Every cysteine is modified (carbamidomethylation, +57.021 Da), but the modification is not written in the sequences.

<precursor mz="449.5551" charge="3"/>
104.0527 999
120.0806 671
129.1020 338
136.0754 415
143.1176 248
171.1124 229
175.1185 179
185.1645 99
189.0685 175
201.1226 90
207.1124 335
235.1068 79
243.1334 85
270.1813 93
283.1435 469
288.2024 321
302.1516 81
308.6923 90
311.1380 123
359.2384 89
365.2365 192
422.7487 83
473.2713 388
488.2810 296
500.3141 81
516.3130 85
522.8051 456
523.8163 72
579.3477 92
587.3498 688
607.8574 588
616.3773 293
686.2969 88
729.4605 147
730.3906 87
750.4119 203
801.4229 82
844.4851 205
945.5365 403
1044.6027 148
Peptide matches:
- SFLEALEMNHR - probable
Modified residues: none
Calculated mass: 1345.6449 Da
Share of listed intensity explained: 24%
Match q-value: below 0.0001
Species: Bacteroides intestinalis
Neutral mass: 1345.643 Da
Residues whose order the peaks leave open: S1-F2, L3-L6, E7-H10
Assignments: immonium M 104.0527, immonium F 120.0806, y1 175.1185, a2 207.1124, b2 235.1068, y5 686.2969
Further peaks fit a co-eluting peptide: MGIVTDIKEALR, 3+, precursor 449.25. Ions: b2 189.0685, y2 288.2024, b3 302.1516, y3 359.2384, y4 488.2810, y5 616.3773, y6 729.4605, y7 844.4851, y8 945.5365, y9 1044.6027

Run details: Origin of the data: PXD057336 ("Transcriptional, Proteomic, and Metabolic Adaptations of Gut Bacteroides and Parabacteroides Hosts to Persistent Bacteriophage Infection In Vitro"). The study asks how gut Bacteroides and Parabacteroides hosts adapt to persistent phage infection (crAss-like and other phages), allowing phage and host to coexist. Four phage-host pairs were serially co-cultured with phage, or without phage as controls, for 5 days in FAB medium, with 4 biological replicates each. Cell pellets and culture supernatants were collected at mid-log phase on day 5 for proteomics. The peptides result from digestion with trypsin. Instrument: Orbitrap Exploris 480 (fragmentation by HCD).